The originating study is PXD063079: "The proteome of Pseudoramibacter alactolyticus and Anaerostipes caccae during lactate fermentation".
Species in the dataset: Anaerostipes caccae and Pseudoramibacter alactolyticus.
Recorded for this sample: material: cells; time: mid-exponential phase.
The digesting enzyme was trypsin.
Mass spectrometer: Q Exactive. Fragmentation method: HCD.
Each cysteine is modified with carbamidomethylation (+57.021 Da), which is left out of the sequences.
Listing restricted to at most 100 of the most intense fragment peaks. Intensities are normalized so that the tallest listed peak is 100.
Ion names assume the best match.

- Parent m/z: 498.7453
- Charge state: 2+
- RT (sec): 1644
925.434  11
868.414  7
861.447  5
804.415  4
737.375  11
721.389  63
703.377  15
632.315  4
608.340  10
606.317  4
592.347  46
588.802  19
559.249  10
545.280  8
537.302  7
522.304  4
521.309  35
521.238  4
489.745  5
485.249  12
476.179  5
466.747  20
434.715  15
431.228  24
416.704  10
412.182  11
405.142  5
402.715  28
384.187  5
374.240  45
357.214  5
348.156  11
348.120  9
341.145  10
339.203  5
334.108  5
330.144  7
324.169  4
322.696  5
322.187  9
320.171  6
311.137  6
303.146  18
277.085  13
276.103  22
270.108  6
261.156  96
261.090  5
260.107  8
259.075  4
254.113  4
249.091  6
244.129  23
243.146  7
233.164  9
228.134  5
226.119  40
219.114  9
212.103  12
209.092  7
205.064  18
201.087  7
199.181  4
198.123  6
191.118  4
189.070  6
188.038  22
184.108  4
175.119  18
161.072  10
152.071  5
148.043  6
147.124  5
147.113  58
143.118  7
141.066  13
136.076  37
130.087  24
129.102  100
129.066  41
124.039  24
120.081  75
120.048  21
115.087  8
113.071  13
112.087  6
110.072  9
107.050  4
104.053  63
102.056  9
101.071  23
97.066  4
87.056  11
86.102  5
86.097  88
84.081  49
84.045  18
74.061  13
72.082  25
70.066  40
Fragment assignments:
- y1, 147.113
- y2, 261.156
- y3, 374.240
- y4, 521.309
- y5, 592.347
- y6, 721.389
- y7^2+, 434.715
- b2, 129.066
- b3, 276.103
- b4, 405.142
- b5, 476.179
- y1-H2O, 129.102
- y1-NH3, 130.087
- y2-H2O, 243.146
- y2-NH3, 244.129
- y3-NH3, 357.214
- y6-H2O, 703.377
- y7-CH4SO^2+, 402.715
- y8-CH4SO, 861.447
- b3-CH4SO, 212.103
- b4-CH4SO, 341.145
- b5-CH4SO, 412.182
- b6-CH4SO, 559.249
- a2, 101.071
- parent-CH4SO^2+, 466.747
- parent-H2O^2+, 489.745
- int(AF-CO), 191.118
- int(EA), 201.087
- int(GM(+15.99)), 205.064
- int(AF), 219.114
- int(LN), 228.134
- int(M(+15.99)E-CO), 249.091
- int(M(+15.99)E-H2O), 259.075
- int(M(+15.99)E), 277.085
- int(EAF-H2O), 330.144
- int(GM(+15.99)E), 334.108
- int(M(+15.99)EA), 348.120
- int(EAF), 348.156
- imm(E-H2O), 84.045
- imm(K-NH3), 84.081
- imm(L/I), 86.097
- imm(N), 87.056
- imm(E), 102.056
- imm(M), 104.053
- imm(F), 120.081
Leading candidate: AGM(+15.99)EAFLNK - confident, 99%
Chemical formula: C43H69N11O14S; Error: +1.4 ppm; Share of listed intensity explained: 66%; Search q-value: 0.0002; From protein: short-chain-enoyl-CoA hydratase (crt, B0M9N3); Position in protein: 241-249; Taxon: Anaerostipes caccae; Order not shown by the fragments: A1-G2